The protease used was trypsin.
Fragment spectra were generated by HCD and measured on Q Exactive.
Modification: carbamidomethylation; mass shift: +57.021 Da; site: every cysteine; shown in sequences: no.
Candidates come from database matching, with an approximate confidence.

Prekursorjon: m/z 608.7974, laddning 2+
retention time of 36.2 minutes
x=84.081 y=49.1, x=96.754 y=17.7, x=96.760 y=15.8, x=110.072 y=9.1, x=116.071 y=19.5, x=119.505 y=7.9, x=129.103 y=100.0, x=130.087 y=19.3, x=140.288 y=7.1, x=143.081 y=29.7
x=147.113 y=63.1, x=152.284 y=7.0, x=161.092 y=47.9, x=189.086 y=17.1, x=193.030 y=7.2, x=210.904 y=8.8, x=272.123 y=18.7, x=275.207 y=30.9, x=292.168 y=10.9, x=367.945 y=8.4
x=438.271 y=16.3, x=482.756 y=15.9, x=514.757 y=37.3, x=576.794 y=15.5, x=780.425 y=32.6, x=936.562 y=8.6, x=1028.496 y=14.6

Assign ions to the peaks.
y1: 147.113
y2: 275.207
y3: 438.271
y6: 780.425
y8: 1028.496
y8 2+: 514.757
b2: 189.086
y1-H2O: 129.103
y1-NH3: 130.087
y8-CH4SO 2+: 482.756
b3-H2O: 272.123
a2: 161.092
parent-CH4SO 2+: 576.794
Imm-K-NH3: 84.081

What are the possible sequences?
STTM[+15.9949]NEVYKK
Match probability: 0.99
Other contenders: none found

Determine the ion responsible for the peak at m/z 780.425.
m/z 780.425 is assigned as y6, that is, the last 6 residues (NEVYKK), charge 1+.